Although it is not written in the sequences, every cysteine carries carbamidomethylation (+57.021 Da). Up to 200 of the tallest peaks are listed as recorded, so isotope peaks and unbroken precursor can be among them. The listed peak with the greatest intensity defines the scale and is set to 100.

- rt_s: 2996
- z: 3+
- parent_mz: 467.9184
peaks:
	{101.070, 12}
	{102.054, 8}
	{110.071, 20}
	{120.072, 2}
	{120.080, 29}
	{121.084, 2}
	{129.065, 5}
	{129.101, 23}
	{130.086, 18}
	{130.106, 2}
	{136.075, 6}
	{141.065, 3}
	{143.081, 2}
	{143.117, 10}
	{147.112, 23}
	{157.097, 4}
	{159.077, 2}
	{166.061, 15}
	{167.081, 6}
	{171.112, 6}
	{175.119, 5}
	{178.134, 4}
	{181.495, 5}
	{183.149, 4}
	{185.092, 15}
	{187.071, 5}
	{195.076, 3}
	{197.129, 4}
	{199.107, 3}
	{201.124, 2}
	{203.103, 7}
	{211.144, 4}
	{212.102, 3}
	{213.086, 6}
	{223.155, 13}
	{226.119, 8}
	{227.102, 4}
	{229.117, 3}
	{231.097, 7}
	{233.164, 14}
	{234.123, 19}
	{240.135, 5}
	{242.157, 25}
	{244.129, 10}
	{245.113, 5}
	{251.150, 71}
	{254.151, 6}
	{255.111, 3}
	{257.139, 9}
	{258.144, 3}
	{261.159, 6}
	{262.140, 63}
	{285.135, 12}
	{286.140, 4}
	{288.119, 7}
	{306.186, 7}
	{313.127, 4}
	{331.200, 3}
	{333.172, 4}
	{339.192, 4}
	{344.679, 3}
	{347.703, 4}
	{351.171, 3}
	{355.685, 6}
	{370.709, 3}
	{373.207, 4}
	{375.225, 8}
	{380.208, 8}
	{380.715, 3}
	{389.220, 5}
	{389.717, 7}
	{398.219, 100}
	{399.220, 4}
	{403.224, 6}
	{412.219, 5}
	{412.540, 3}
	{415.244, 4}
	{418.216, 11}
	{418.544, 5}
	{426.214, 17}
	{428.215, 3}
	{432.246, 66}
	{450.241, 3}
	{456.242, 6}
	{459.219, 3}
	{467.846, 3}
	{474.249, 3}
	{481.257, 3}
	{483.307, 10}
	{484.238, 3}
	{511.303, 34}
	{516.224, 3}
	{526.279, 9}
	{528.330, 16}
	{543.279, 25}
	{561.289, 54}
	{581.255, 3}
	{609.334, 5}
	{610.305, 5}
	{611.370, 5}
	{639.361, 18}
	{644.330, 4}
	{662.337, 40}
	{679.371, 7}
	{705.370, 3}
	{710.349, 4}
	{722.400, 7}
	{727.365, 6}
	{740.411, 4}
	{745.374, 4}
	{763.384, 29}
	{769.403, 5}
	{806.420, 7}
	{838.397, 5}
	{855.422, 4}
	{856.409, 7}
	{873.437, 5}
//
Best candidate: LHFLQTTEGIDK
Match confidence: 99%
Modified residues: none | Chemical formula: C63H100N16O20 | Calculated monoisotopic mass: 1400.7300 Da | Precursor error: +2.4 ppm | Cleavages seen: 10 of 11 | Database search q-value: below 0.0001
Explained peaks:
| m/z | ion |
|---|---|
| 398.22 | b3 |
| 251.15 | b2 |
| 432.25 | y4 |
| 262.14 | y2 |
| 561.29 | y5 |
| 662.34 | y6 |
| 511.30 | b4 |
| 763.38 | y7 |
| 120.08 | imm. F |
| 543.28 | y5-H2O |
| 147.11 | y1 |
| 129.10 | y1-H2O |
| 110.07 | imm. H |
| 639.36 | b5 |
| 130.09 | y1-NH3 |
| 185.09 | int. TT-H2O |
| 233.16 | int. FL-CO |
| 223.16 | a2 |
| 101.07 | imm. Q |
| 285.14 | int. HF |
| 244.13 | y2-H2O |
| 483.31 | a4 |
| 143.12 | int. GI-CO |
| 257.14 | int. HF-CO |
| 526.28 | int. HFLQ |
| 375.23 | y3 |
| 102.05 | imm. E |
| 380.21 | b3-H2O |
| 722.40 | b6-H2O |
| 288.12 | int. TEG |
| 231.10 | int. TE |
| 203.10 | int. TT |
| 213.09 | int. TE-H2O |
| 261.16 | int. FL |
| 171.11 | int. GI |
| 187.07 | int. EG |
| 389.22 | int. FLQ |
| 611.37 | a5 |
| 873.44 | y8-H2O |
| 245.11 | y2-NH3 |
| 740.41 | b6 |
| 745.37 | y7-H2O |
| 644.33 | y6-H2O |
| 399.22 | b3 isotope |
| 286.14 | int. GID |
| 229.12 | int. ID |
| 370.71 | b6++ |
| 258.14 | int. HF-CO isotope |
| 159.08 | int. EG-CO |
| 201.12 | int. ID-CO |
| 130.11 | y1-H2O isotope |
| 121.08 | imm. F isotope |

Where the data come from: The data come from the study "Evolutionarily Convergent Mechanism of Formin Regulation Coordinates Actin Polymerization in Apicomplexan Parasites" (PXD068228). The sample analysed here came from Toxoplasma gondii ME49. Sample details: strain: ME49; extract: in-gel tryptic digest. Enzyme used for proteolysis: trypsin. Source instrument: Orbitrap Eclipse.